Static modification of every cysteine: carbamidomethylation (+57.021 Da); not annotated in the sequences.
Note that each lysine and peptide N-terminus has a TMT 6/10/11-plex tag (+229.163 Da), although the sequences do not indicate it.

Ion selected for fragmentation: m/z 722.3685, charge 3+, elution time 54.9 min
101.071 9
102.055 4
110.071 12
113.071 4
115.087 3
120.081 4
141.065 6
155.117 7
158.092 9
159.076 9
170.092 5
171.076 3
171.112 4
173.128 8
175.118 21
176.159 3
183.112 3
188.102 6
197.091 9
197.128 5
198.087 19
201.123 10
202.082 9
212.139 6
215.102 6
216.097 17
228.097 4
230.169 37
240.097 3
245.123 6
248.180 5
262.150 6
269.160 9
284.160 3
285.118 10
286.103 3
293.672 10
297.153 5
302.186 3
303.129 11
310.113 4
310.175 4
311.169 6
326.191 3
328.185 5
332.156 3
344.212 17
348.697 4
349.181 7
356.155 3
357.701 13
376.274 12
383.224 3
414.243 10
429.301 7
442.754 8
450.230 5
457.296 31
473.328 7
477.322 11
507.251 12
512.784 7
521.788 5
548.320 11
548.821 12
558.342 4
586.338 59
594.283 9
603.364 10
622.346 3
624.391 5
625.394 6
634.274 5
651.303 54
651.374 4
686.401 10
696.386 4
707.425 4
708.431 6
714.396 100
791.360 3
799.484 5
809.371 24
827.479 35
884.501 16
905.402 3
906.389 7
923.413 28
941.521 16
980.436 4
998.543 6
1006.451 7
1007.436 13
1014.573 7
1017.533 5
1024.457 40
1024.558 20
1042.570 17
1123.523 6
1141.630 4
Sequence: NLEQLGGTVTNSAGSGTSSR - 0.99
PTMs: only the fixed ones | Theoretical neutral mass: 2164.0923 Da | Explained intensity: 73% | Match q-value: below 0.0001 | Precursor neutral mass: 2164.084 Da | Order not fixed by the main ion series: S12-A13
Identified fragments: [(101.07, "immonium Q"), (102.06, "immonium E"), (141.07, "int GT-18"), (158.09, "y1-17"), (159.08, "int GT"), (171.11, "int LG"), (173.13, "int TV-28"), (175.12, "y1"), (183.11, "int TV-18"), (188.10, "int TN-28"), (198.09, "int TN-18"), (201.12, "int TV"), (202.08, "int NS"), (216.10, "int TN"), (230.17, "whole tag"), (245.12, "y2-17"), (262.15, "y2"), (285.12, "int TNS-18"), (303.13, "int TNS"), (332.16, "y3-17"), (344.21, "b1"), (349.18, "y3"), (429.30, "a2"), (450.23, "y4"), (457.30, "b2"), (507.25, "y5"), (558.34, "a3"), (586.34, "b3"), (594.28, "y6"), (634.27, "y7-17"), (651.30, "y7"), (686.40, "a4"), (696.39, "b4-18"), (714.40, "b4"), (791.36, "y9-18"), (799.48, "a5"), (809.37, "y9"), (827.48, "b5"), (884.50, "b6"), (905.40, "y10-18"), (906.39, "y10-17"), (923.41, "y10"), (941.52, "b7"), (1006.45, "y11-18"), (1007.44, "y11-17"), (1014.57, "a8"), (1024.46, "y11"), (1024.56, "b8-18"), (1042.57, "b8"), (1123.52, "y12"), (1141.63, "b9")]

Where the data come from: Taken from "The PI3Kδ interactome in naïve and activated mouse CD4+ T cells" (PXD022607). Taxonomy: Mus musculus. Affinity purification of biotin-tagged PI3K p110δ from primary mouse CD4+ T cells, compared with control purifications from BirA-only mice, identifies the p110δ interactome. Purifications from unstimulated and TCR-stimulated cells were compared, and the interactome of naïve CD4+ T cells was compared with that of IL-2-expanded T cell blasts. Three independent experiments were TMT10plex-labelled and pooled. Recorded for this sample: material: CD4+ T cell blasts; extract: streptavidin affinity purification; mixed: p110δ-AviTag vs control pull-down, unstimulated vs TCR-stimulated. Proteolysis was carried out with trypsin. Acquired on Q Exactive Plus with HCD.